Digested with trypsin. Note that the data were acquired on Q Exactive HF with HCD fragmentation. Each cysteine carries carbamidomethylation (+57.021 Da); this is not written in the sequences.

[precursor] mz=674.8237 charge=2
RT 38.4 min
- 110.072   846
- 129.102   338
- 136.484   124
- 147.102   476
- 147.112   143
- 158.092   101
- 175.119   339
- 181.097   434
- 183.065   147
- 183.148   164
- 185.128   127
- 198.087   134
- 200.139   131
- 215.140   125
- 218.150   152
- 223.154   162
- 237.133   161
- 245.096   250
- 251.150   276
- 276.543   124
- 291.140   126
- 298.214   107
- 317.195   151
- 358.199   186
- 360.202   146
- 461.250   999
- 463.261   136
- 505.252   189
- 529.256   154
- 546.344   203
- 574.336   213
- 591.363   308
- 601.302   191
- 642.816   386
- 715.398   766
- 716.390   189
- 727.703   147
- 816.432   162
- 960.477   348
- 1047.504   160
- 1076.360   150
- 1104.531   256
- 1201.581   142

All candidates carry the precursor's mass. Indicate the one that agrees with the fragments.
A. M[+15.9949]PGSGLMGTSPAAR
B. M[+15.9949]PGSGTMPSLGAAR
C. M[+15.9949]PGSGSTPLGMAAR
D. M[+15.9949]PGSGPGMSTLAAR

The peptide is M[+15.9949]PGSGSTPLGMAAR (C). How many b and y ions does each candidate match? 7 for A, 8 for B, 11 for C and 7 for D.

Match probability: 99%
Peak assignments: {"158.092": "y1-NH3", "175.119": "y1", "181.097": "b2-CH4SO", "245.096": "b2", "317.195": "y3", "358.199": "y7²⁺", "505.252": "y5", "601.302": "y13²⁺", "642.816": "parent-CH4SO²⁺", "715.398": "y7", "816.432": "y8", "960.477": "y10", "1104.531": "y12", "1201.581": "y13"}